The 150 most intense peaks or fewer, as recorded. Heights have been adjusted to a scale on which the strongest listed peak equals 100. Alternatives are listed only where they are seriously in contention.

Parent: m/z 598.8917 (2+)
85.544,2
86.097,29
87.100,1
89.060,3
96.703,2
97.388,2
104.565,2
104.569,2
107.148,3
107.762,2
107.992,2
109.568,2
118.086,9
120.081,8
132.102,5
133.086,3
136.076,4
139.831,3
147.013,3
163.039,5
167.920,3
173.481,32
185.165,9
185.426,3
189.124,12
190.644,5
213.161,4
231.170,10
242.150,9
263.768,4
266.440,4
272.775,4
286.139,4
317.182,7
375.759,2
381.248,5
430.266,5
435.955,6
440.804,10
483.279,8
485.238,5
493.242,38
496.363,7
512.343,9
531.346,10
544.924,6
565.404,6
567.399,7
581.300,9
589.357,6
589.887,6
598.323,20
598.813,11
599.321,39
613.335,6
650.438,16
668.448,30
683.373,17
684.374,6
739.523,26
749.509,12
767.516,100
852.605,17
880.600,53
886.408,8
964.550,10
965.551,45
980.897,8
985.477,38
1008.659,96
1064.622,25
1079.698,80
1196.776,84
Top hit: RLLLATVLQAV (high)
Modifications: none | Elemental formula: C55H101N15O14 | Calculated mass: 1195.7652 Da | Cleavages seen: 7 of 10 | Protein's organism: Homo sapiens | Order not shown by the fragments: R1-L4
Explained peaks:
* 767.516 = b7
* 1008.659 = b9
* 1196.776 = precursor
* 1079.698 = b10
* 880.600 = b8
* 668.448 = b6
* 86.097 = L/I immonium
* 739.523 = a7
* 852.605 = a8
* 650.438 = b6-H2O
* 189.124 = y2
* 749.509 = b7-H2O
* 440.804 = b8++
* 531.346 = b10-H2O++
* 185.165 = int. VL-CO
* 118.086 = y1
* 242.150 = int. LQ
* 567.399 = b5
* 496.363 = b4
* 317.182 = y3
* 589.887 = precursor-H2O++
* 430.266 = y4
* 213.161 = int. VL
* 87.100 = L/I immonium isotope

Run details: This one is from Homo sapiens. Sample conditions: run type: fraction series; strain: SK-N-MC expressing HLA-A*02:01; material: cells; health: Ewing sarcoma; treatment: untreated; extract: HLA class I peptides (bb7.2 immunoprecipitation); fraction: 5. The peptides under study were measured in the absence of a protease digestion step. MS/MS acquired on Orbitrap Fusion.